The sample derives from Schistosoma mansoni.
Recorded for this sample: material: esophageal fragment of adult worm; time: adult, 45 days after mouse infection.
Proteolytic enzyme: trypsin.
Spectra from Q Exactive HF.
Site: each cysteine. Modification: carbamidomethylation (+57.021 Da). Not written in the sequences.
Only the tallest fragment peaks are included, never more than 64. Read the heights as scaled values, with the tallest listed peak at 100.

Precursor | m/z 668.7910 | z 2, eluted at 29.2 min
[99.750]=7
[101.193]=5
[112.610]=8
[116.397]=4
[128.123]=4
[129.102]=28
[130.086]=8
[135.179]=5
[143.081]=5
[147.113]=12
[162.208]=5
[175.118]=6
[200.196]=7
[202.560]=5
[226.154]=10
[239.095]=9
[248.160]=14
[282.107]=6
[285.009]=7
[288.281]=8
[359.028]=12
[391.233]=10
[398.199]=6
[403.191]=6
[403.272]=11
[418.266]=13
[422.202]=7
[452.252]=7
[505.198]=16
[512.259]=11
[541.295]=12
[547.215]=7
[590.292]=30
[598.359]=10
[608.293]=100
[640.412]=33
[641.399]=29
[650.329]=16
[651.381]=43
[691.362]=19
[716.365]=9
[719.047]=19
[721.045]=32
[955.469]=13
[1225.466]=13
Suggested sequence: M(ox)SM(ox)TYGTDGITK, good, 90%
Mods: oxidation on M1 and oxidation on M3 | Molecular formula: C54H89N13O22S2 | Monoisotopic mass: 1335.5687 Da | Precursor error: -0.9 ppm | Cleavages seen: 5 of 11 | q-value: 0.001 | Protein: Putative sorting and assembly machinery (Sam50) protein (A0A3Q0KSI1) | Location: 100-111 | Observed mass: 1335.567 Da
Peak assignments: y1 at 147.113; y2 at 248.160; y4 at 418.266; y7 at 691.362; y9 at 955.469; y1-H2O at 129.102; y1-NH3 at 130.086